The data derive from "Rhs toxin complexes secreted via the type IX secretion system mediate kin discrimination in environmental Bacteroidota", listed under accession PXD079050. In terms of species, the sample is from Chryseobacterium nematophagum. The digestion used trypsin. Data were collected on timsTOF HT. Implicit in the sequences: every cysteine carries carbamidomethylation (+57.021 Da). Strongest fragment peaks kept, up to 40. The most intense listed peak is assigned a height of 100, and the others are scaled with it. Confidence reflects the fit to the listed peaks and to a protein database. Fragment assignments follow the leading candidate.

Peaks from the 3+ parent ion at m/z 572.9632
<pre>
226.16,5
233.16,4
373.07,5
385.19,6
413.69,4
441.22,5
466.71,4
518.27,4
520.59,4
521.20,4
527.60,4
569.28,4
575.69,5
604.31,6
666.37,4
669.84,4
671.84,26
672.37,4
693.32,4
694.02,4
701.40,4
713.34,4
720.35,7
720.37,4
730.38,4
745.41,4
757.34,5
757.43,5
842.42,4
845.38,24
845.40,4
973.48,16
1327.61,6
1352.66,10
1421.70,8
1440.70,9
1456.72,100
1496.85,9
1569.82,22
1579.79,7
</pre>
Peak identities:
m/z 441.22: y3 +MYK
m/z 569.28: y4 +Q
m/z 845.38: y6 +FQ(+0.98)
m/z 973.48: y7 +K
m/z 671.84: y11²⁺
m/z 1456.72: y12 +N
m/z 1569.82: y13 +L
m/z 720.35: y12-NH3²⁺
m/z 233.16: a2
m/z 385.19: internal-NGNV
Call: FLNGNVVKFQ(+0.98)QMYK (confidence 95%)
Theoretical neutral mass: 1715.8705 Da
Precursor error: -1.6 ppm
Explained intensity: 58%
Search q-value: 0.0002